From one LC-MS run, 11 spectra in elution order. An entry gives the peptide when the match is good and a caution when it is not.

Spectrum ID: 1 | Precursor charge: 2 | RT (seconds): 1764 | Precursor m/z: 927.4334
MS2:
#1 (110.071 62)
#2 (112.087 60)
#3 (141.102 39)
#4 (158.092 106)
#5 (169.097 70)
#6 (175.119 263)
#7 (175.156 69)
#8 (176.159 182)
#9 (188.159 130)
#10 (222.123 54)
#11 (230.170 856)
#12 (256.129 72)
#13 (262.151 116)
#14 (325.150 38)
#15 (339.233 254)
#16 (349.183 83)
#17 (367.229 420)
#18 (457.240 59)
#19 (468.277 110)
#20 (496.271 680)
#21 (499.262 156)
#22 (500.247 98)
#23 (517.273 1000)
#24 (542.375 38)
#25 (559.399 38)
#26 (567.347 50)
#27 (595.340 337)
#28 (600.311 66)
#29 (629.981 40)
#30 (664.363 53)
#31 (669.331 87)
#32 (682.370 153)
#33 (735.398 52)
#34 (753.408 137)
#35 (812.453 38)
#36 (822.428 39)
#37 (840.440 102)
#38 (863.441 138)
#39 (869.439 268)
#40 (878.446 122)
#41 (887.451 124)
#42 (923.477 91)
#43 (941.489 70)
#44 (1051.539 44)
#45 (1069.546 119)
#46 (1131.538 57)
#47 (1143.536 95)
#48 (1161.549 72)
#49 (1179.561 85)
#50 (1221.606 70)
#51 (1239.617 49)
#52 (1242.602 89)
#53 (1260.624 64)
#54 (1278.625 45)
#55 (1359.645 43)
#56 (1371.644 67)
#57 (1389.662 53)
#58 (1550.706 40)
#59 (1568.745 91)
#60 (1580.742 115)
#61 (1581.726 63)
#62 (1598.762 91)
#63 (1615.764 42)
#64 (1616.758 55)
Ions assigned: y1 +R at 175.119, y2 +S at 262.151, y3 +S at 349.183, y5 +PA at 517.273, b1 +(+229.16)-H at 367.229, b2 +E at 496.271, b3 +V at 595.340, b4 +S at 682.370, b5 +A at 753.408, b6 +S at 840.440, b7 +T at 941.489, b8 +Q at 1069.546, y1-NH3 at 158.092, y5-H2O at 499.262, y5-NH3 at 500.247, y6-H3PO4 at 600.311, y12-H3PO4 at 1161.549, y13-H3PO4 at 1260.624, y14-H3PO4 at 1389.662, b4-H2O at 664.363, b5-H2O at 735.398, b6-H2O at 822.428, b7-H2O at 923.477, b8-H2O at 1051.539, b10-H3PO4 at 1239.617, a1 at 339.233, a2 at 468.277, a3 at 567.347, parent-H3PO4 2+ at 878.446, int(PA-CO) at 141.102, int(PA) at 169.097, int(PAS) at 256.129, immonium H at 110.071, immonium R-NH3 at 112.087, tag ion at 230.170
ID: (+229.16)-HEVSASTQST(+79.97)PASSR
Confidence in the match: 98%
Not ruled out: none in contention
PTMs: a TMT 6/10/11-plex tag on the N-terminus and phosphorylation on T10; Mass error: +0.2 ppm; Intensity explained: 72%

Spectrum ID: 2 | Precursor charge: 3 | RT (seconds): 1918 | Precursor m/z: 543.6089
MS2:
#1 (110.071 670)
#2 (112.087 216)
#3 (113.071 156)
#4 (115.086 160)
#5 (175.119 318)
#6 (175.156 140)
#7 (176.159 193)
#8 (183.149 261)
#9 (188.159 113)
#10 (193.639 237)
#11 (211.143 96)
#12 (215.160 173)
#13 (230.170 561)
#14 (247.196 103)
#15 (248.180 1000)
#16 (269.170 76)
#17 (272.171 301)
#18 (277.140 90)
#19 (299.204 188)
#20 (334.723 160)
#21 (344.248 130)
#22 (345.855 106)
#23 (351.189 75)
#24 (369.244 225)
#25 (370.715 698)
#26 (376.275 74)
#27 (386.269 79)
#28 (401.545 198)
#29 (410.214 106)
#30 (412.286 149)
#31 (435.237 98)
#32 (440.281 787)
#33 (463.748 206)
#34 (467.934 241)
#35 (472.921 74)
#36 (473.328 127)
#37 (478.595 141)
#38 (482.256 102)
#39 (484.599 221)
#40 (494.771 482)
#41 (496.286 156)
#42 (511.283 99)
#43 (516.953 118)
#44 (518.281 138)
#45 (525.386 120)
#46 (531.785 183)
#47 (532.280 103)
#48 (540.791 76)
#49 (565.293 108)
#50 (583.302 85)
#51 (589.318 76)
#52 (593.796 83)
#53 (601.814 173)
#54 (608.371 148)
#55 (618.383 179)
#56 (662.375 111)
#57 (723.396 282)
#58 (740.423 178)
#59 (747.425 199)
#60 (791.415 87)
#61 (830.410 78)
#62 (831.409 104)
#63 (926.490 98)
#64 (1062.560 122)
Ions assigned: b1 +(+229.16)-R at 386.269, b1 2+ at 193.639, b5 at 740.423, b5 2+ at 370.715, b6 2+ +E at 435.237, b7 +G at 926.490, b7 2+ at 463.748, b8 2+ +H at 532.280, y6-H3PO4 at 662.375, y7-H3PO4 at 791.415, b2-NH3 at 440.281, b3-NH3 2+ at 269.170, b4-NH3 at 608.371, b5-NH3 at 723.396, b9-NH3 2+ at 601.814, int(GHR) at 351.189, immonium H at 110.071, immonium R-NH3 at 112.087, tag ion at 230.170
ID: (+229.16)-RAPADEGHRPLT(+79.97)
Confidence in the match: 90%
Not ruled out: none in contention
PTMs: a TMT 6/10/11-plex tag on the N-terminus and phosphorylation on T12; Mass error: +0.9 ppm; Intensity explained: 39%; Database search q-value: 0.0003

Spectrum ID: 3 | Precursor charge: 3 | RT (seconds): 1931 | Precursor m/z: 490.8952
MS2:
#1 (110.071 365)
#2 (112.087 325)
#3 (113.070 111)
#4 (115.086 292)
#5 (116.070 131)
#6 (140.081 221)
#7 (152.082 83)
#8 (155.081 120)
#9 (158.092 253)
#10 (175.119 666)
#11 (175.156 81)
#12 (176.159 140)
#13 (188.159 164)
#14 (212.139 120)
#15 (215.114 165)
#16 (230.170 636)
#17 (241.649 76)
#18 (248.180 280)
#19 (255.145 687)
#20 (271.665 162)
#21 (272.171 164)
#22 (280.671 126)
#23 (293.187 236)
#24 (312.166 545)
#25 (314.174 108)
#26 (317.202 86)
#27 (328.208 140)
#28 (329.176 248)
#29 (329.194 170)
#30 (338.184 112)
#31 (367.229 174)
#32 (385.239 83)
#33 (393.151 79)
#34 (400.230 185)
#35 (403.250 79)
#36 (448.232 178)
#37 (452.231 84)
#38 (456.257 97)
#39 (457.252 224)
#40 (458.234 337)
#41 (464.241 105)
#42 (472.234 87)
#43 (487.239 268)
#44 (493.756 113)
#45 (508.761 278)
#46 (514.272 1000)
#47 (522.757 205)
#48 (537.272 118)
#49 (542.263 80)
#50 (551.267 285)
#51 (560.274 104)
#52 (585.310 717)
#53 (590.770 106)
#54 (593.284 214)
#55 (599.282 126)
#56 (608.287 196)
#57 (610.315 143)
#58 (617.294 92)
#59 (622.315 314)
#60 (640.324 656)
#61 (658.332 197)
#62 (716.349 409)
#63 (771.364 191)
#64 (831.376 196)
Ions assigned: y1 +R at 175.119, y2 +P at 272.171, y3 +G at 329.194, y4 +A at 400.230, y5 +G at 457.252, y6 +G at 514.272, y7 +A at 585.310, y8 +M at 716.349, y9 +D at 831.376, b1 +(+229.16)-S at 317.202, y1-NH3 at 158.092, y2-NH3 at 255.145, y3-NH3 at 312.166, b3-H3PO4 2+ at 271.665, b4-H3PO4 2+ at 329.176, b8-H3PO4 2+ at 487.239, b9-H3PO4 2+ at 522.757, b10-H3PO4 2+ at 551.267, parent-H3PO4 3+ at 458.234, int(GP) at 155.081, immonium R-NH3 at 112.087, tag ion at 230.170
ID: (+229.16)-SS(+79.97)RDMAGGAGPR
Confidence in the match: 85%
Not ruled out: (+229.16)-S(+79.97)SRDMAGGAGPR (confidence 10%)
PTMs: a TMT 6/10/11-plex tag on the N-terminus and phosphorylation on S2; Mass error: -0.8 ppm; Intensity explained: 54%; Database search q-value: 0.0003

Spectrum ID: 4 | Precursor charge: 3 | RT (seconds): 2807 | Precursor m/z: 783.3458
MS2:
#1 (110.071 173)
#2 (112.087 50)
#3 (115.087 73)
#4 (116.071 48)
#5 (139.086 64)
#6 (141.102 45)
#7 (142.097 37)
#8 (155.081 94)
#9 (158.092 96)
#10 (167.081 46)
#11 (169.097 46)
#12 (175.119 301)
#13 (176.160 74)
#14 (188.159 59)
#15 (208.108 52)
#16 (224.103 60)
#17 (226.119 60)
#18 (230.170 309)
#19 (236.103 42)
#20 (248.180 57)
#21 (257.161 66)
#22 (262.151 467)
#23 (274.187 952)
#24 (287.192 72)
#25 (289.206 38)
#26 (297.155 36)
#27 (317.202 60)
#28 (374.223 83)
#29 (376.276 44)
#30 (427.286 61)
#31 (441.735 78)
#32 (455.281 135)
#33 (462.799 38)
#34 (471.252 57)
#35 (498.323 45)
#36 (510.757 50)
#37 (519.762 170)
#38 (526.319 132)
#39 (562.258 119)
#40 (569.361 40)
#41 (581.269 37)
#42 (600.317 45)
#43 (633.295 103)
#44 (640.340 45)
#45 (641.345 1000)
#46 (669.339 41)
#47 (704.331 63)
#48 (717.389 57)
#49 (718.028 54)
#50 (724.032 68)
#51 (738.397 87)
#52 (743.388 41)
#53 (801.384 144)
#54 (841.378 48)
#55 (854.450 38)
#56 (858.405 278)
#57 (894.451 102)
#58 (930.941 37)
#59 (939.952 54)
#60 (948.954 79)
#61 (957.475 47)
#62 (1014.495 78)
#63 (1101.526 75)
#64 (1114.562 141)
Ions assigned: y1 +R at 175.119, y2 +V at 274.187, y6 at 717.389, y7 +H at 854.450, y9 +PY at 1114.562, b1 +(+229.16)-S at 317.202, b2 +G at 374.223, b4 +PE at 600.317, y1-NH3 at 158.092, y2-NH3 at 257.161, b5-H3PO4 at 669.339, b7-H3PO4 2+ at 441.735, a1 at 289.206, immonium H at 110.071, immonium R-NH3 at 112.087, tag ion at 230.170
ID: (+229.16)-SGPES(+79.97)GRSS(+79.97)PYHSQLDVR
Confidence in the match: 55%
Not ruled out: (+229.16)-SGPES(+79.97)GRS(+79.97)SPYHSQLDVR (confidence 30%); (+229.16)-SGPESGRS(+79.97)S(+79.97)PYHSQLDVR (confidence 10%)

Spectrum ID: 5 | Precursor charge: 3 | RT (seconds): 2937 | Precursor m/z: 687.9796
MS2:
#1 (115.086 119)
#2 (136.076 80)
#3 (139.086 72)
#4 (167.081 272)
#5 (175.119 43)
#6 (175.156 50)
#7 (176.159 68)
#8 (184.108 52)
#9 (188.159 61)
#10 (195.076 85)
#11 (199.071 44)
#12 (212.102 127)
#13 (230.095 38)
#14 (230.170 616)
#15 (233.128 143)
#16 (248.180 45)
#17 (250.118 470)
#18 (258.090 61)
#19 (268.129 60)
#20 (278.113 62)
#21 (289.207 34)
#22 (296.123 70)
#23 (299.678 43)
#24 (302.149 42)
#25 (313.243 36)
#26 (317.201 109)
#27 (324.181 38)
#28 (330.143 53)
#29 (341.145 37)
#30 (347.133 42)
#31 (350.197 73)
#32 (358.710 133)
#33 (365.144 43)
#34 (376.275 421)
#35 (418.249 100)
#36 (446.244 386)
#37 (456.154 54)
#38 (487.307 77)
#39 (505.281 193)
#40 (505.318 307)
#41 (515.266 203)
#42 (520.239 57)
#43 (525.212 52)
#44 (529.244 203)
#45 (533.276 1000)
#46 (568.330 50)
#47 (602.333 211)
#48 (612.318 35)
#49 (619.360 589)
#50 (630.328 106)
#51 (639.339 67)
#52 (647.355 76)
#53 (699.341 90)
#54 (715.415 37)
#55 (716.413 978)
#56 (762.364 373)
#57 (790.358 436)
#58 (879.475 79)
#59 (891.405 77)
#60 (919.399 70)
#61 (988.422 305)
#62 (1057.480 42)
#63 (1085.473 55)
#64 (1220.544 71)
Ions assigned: y1 +K(+229.16) at 376.275, y2 +E at 505.318, y3 +N at 619.360, y4 +P at 716.413, y4 2+ at 358.710, y5 +Y at 879.475, b1 +(+229.16)-S at 317.201, b2 +E at 446.244, b3 +S at 533.276, b4 +P at 630.328, b5 +C(+57.02) at 790.358, b6 +E at 919.399, y2-H2O at 487.307, y3-NH3 at 602.333, y4-NH3 2+ at 350.197, b3-H2O at 515.266, b4-H2O at 612.318, b7-H3PO4 at 988.422, b8-H3PO4 at 1085.473, a1 at 289.207, a2 at 418.249, a3 at 505.281, a5 at 762.364, a6 at 891.405, int(PN-CO) at 184.108, int(PN) at 212.102, int(PC(+57.02)-CO) at 230.095, int(PC(+57.02)) at 258.090, int(PNE) at 341.145, immonium Y at 136.076, tag ion at 230.170
ID: (+229.16)-SESPC(+57.02)ES(+79.97)PYPNEK(+229.16)
Confidence in the match: 99%
Not ruled out: none in contention
PTMs: a TMT 6/10/11-plex tag on the N-terminus, carbamidomethylation on C5, phosphorylation on S7 and a TMT 6/10/11-plex tag on K13; Mass error: +0.1 ppm; Intensity explained: 73%

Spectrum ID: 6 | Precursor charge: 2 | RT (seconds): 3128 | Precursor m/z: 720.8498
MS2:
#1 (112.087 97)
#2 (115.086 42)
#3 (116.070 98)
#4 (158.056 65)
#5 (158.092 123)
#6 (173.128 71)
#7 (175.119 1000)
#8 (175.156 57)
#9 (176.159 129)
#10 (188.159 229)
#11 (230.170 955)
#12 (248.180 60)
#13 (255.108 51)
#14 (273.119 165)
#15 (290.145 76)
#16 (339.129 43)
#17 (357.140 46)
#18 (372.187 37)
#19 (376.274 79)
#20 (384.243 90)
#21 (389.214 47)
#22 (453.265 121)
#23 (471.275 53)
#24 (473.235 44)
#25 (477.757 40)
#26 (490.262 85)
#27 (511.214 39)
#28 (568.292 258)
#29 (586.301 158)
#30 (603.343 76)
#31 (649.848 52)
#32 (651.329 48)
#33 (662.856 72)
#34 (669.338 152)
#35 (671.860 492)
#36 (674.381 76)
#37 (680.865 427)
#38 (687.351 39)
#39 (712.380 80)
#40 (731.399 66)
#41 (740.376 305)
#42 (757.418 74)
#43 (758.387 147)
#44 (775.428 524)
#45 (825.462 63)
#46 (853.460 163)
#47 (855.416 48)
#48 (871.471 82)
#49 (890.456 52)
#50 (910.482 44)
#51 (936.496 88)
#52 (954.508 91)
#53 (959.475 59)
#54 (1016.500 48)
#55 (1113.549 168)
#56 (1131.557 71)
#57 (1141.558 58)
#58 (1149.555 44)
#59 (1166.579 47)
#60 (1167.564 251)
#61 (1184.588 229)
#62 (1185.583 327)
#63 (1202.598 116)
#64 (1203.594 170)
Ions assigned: y1 +R at 175.119, y2 +D at 290.145, y3 +V at 389.214, y4 +T at 490.262, y5 +L at 603.343, y6 +A at 674.381, y7 +T at 775.428, y8 +D at 890.456, b2 +(+229.16)-PG at 384.243, y1-NH3 at 158.092, y2-NH3 at 273.119, y3-NH3 at 372.187, y4-NH3 at 473.235, y7-H2O at 757.418, y9-H3PO4 at 959.475, y10-H3PO4 at 1016.500, b3-H3PO4 at 453.265, b4-H3PO4 at 568.292, b5-H3PO4 at 669.338, b6-H3PO4 at 740.376, b7-H3PO4 at 853.460, b8-H3PO4 at 954.508, parent-H3PO4 2+ at 671.860, immonium R-NH3 at 112.087, tag ion at 230.170
ID: (+229.16)-PGS(+79.97)DTALTVDR
Confidence in the match: 85%
Not ruled out: (+229.16)-PGSDT(+79.97)ALTVDR (confidence 10%)
PTMs: a TMT 6/10/11-plex tag on the N-terminus and phosphorylation on S3; Mass error: -0.7 ppm; Intensity explained: 57%; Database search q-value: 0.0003

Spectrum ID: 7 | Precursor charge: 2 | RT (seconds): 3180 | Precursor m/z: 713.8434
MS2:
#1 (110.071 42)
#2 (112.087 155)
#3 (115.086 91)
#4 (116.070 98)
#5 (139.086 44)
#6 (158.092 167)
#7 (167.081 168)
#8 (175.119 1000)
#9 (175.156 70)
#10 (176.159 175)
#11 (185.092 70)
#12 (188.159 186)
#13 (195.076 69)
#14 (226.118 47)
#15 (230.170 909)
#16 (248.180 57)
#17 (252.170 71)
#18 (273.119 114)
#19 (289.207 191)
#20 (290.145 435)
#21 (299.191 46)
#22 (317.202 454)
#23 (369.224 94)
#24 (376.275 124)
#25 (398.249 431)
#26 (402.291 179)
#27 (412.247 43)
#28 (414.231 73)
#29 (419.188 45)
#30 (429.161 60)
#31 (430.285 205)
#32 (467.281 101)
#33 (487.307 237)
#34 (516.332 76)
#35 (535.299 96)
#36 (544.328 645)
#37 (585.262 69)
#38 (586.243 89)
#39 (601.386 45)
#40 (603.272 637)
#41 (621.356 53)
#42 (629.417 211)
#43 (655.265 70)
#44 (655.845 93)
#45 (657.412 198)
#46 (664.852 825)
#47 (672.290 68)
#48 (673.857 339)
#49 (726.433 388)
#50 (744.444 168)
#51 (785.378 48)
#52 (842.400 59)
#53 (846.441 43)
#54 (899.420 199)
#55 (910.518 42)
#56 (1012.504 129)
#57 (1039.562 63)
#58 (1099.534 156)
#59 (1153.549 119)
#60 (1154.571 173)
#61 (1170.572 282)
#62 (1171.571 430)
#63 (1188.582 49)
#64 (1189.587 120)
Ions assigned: y1 +R at 175.119, y2 +D at 290.145, y3 +E at 419.188, y5 +PS at 603.272, b1 +(+229.16)-S at 317.202, b2 +L at 430.285, b3 +G at 487.307, b4 +G at 544.328, b5 +I at 657.412, y1-NH3 at 158.092, y2-NH3 at 273.119, y5-H2O at 585.262, y5-NH3 at 586.243, y6-H3PO4 at 672.290, y7-H3PO4 at 785.378, y8-H3PO4 at 842.400, y9-H3PO4 at 899.420, y10-H3PO4 at 1012.504, b6-H3PO4 at 726.433, b8-H3PO4 at 910.518, b9-H3PO4 at 1039.562, a1 at 289.207, a2 at 402.291, a4 at 516.332, a5 at 629.417, parent-H3PO4 2+ at 664.852, int(PS-H2O) at 167.081, int(PS) at 185.092, int(PSED) at 429.161, immonium R-NH3 at 112.087, tag ion at 230.170
ID: (+229.16)-SLGGIS(+79.97)PSEDR
Confidence in the match: 98%
Not ruled out: none in contention
PTMs: a TMT 6/10/11-plex tag on the N-terminus and phosphorylation on S6; Mass error: +1.3 ppm; Intensity explained: 67%; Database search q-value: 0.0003

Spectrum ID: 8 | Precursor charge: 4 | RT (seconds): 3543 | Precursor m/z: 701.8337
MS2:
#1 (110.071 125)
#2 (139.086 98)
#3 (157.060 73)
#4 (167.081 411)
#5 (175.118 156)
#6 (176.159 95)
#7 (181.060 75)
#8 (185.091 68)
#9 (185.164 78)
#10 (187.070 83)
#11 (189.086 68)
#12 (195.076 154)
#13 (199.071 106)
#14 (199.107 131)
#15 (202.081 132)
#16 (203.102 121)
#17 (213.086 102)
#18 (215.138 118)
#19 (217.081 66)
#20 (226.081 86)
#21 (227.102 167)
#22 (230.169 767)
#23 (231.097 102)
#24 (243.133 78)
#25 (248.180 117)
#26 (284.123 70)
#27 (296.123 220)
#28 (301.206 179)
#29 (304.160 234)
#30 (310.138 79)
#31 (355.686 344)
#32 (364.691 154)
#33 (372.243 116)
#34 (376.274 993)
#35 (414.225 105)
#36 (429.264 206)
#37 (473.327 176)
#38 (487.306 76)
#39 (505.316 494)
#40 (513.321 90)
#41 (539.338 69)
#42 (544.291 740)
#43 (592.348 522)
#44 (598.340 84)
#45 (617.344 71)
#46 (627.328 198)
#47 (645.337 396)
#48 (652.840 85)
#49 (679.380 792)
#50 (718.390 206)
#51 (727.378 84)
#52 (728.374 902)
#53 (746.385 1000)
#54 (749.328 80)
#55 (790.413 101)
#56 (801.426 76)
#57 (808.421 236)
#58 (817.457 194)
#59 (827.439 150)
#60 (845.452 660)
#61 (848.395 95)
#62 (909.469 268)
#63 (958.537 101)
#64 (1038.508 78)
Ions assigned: y1 +K(+229.16) at 376.274, y2 +E at 505.316, y3 +S at 592.348, y4 +S at 679.380, y5 +E at 808.421, y6 +T at 909.469, y7 +E at 1038.508, b1 +(+229.16)-A at 301.206, b2 +A at 372.243, b3 +G at 429.264, b4 +D at 544.291, b5 +T at 645.337, b6 +T at 746.385, b7 +V at 845.452, b8 +I at 958.537, y2-H2O at 487.306, y5-H2O at 790.413, b5-H2O at 627.328, b6-H2O at 728.374, b7-H2O at 827.439, a5 at 617.344, a6 at 718.390, a7 at 817.457, int(TT-H2O) at 185.091, int(DT-CO) at 189.086, int(DT-H2O) at 199.071, int(PE-CO) at 199.107, int(NS) at 202.081, int(TT) at 203.102, int(ET-H2O) at 213.086, int(IE-CO) at 215.138, int(DT) at 217.081, int(PE) at 227.102, int(ET) at 231.097, int(IE) at 243.133, tag ion at 230.169
ID: (+229.16)-AAGDTTVIENSDVS(+79.97)PETESSEK(+229.16)
Confidence in the match: 75%
Not ruled out: (+229.16)-AAGDTTVIENS(+79.97)DVSPETESSEK(+229.16) (confidence 25%)

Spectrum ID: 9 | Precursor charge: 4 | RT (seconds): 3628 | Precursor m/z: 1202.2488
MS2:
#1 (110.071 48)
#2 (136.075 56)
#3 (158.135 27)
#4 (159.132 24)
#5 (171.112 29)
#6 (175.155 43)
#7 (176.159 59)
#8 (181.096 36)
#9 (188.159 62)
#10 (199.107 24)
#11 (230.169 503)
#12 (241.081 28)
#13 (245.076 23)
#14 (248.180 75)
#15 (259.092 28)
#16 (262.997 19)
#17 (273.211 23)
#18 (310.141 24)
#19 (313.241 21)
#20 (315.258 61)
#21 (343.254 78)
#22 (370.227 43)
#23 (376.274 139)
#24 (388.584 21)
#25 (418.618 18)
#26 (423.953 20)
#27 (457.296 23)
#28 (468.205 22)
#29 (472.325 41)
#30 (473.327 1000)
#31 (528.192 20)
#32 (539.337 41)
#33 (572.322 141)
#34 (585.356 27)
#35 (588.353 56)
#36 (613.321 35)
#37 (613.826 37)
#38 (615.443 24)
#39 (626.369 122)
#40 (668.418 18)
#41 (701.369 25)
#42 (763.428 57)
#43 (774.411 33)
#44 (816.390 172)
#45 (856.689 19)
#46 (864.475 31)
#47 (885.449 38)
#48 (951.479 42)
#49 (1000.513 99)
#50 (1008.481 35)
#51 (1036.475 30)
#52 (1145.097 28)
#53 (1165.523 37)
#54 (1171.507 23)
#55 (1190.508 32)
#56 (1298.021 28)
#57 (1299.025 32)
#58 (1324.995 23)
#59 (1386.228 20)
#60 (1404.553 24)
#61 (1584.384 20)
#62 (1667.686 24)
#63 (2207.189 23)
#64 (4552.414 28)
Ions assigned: y1 +K(+229.16) at 376.274, y2 +P at 473.327, y3 +D at 588.353, y5 +AD at 774.411, y7 +PE at 1000.513, b1 +(+229.16)-L at 343.254, b3 +GG at 457.296, b4 +D at 572.322, b5 +E at 701.369, b6 +D at 816.390, b8 +GY at 1036.475, b9 +E at 1165.523, y6-H2O at 885.449, b21-H3PO4 2+ at 1298.021, a1 at 315.258, a8 at 1008.481, int(EE-H2O) at 241.081, int(DE) at 245.076, int(EE) at 259.092, int(PEADD) at 528.192, immonium Y at 136.075, tag ion at 230.169
ID: (+229.16)-LGGDEDGYEEEEDENS(+79.97)RQSEDDDS(+79.97)ETEK(+229.16)PEADDPK(+229.16)
Confidence in the match: 25%
Not ruled out: (+229.16)-LGGDEDGYEEEEDENSRQS(+79.97)EDDDS(+79.97)ETEK(+229.16)PEADDPK(+229.16) (confidence 25%); (+229.16)-LGGDEDGYEEEEDENS(+79.97)RQSEDDDSET(+79.97)EK(+229.16)PEADDPK(+229.16) (confidence 15%); (+229.16)-LGGDEDGYEEEEDENSRQS(+79.97)EDDDSET(+79.97)EK(+229.16)PEADDPK(+229.16) (confidence 15%); anything else (confidence 20%)

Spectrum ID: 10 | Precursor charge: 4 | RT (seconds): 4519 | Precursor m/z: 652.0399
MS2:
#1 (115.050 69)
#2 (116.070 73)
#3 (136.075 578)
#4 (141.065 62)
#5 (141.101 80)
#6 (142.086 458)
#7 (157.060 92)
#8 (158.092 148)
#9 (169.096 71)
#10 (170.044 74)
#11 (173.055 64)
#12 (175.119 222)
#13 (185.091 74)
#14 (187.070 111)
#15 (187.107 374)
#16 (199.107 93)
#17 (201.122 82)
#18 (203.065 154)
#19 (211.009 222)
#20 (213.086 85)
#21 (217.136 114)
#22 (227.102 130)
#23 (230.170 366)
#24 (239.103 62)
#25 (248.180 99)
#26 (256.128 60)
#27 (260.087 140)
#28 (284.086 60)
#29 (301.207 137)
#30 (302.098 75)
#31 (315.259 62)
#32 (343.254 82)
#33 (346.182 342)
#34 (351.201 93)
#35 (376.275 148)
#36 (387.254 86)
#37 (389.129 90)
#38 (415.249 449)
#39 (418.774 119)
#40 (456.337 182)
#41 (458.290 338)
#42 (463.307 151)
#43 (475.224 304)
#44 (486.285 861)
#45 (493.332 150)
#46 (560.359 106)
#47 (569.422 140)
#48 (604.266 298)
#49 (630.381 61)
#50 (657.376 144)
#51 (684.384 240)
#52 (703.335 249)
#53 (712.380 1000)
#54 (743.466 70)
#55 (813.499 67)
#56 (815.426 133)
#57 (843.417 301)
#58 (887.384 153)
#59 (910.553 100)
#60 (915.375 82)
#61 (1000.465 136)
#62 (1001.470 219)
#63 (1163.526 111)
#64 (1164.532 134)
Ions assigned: y1 +R at 175.119, y3 +GN at 346.182, y4 +E at 475.224, y5 +E at 604.266, y6 +V at 703.335, b1 +(+229.16)-A at 301.207, b2 +N at 415.249, b3 +A at 486.285, b5 +PE at 712.380, b6 +M at 843.417, y1-NH3 at 158.092, y8-H3PO4 at 887.384, y9-H3PO4 at 1000.465, y10-H3PO4 at 1163.526, a2 at 387.254, a3 at 458.290, a5 at 684.384, a6 at 815.426, int(AP-CO) at 141.101, int(AP) at 169.096, int(DG) at 173.055, int(GE) at 187.070, int(PE-CO) at 199.107, int(LS) at 201.122, int(SD) at 203.065, int(PE) at 227.102, int(SDG) at 260.087, int(DGE-H2O) at 284.086, int(DGE) at 302.098, int(SDGE) at 389.129, immonium Y at 136.075, tag ion at 230.170, y10-H3PO4 13C at 1164.532
ID: (+229.16)-ANAPEMLSDGEYIS(+79.97)DVEEGNR
Confidence in the match: 99%
Not ruled out: none in contention
PTMs: a TMT 6/10/11-plex tag on the N-terminus and phosphorylation on S14; Mass error: +2.0 ppm; Intensity explained: 67%

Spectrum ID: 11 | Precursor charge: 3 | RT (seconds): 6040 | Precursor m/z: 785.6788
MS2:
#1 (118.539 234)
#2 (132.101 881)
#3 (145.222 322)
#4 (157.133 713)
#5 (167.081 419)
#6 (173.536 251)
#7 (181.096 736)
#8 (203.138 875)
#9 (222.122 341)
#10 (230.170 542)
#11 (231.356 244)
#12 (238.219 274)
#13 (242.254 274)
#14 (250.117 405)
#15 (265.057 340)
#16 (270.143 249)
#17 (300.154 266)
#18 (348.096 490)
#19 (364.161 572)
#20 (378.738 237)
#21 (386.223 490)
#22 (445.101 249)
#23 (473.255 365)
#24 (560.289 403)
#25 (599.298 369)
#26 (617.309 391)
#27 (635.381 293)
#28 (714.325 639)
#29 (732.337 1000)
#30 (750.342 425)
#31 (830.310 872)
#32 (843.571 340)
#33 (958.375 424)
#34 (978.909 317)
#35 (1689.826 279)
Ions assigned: y1 +L at 132.101, y2 +A at 203.138, b6 at 830.310, b7 +Q at 958.375, b2-H3PO4 at 386.223, b3-H3PO4 at 473.255, b4-H3PO4 at 560.289, b5-H3PO4 at 617.309, b6-H3PO4 at 732.337, tag ion at 230.170
ID: (+229.16)-SS(+79.97)SSGDQSSDSLNS(+79.97)PTLLAL
Confidence in the match: 35%
Not ruled out: (+229.16)-SS(+79.97)SSGDQSSDSLNSPT(+79.97)LLAL (confidence 10%); (+229.16)-S(+79.97)SSSGDQSSDSLNS(+79.97)PTLLAL (confidence 5%); (+229.16)-SSS(+79.97)SGDQSSDSLNS(+79.97)PTLLAL (confidence 5%); anything else (confidence 45%)

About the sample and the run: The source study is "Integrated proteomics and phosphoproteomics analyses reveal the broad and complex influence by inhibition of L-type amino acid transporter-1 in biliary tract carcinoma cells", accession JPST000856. The sample is from Homo sapiens. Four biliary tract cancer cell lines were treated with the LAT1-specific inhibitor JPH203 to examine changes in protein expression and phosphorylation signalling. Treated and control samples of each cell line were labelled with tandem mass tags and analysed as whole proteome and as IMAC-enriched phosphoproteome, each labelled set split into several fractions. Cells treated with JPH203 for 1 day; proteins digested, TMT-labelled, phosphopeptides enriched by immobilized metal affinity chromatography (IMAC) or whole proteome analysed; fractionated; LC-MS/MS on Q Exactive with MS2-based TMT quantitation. Sample conditions: strain: KKU-213; material: biliary tract cancer cells; extract: IMAC phosphopeptide enrichment. Digestion protease: trypsin. Spectra were acquired on Q Exactive.